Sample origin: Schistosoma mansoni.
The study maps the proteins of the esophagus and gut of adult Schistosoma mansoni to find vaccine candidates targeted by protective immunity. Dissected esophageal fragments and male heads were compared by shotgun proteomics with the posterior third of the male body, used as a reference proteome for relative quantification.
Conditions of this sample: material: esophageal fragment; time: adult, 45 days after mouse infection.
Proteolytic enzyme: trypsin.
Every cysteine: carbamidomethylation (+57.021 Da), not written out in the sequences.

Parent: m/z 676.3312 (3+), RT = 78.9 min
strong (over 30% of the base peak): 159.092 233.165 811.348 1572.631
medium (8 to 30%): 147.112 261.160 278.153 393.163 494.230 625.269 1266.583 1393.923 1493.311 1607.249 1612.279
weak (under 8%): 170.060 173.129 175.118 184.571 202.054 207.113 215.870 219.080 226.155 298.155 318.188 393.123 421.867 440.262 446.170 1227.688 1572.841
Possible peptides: {"FLADWKDLNIWMTDMK": 0.90}
Formula: C94H139N21O25S2; Calculated mass: 2025.9692 Da; Precursor error: +1.2 ppm; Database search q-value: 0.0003; Protein match: Spectrin alpha chain (A0A5K4F8H0); Position in protein: 368-383; Taxon: Schistosoma mansoni; Neutral mass: 2025.972 Da; Residues whose order the peaks leave open: F1-L2, A3-K6, D7-I10, T13-D14
Labelled peaks:
147.112,y1
159.092,imm(W)
233.165,a2
261.160,b2
278.153,y2
494.230,y4
625.269,y5
811.348,y6
1266.583,y10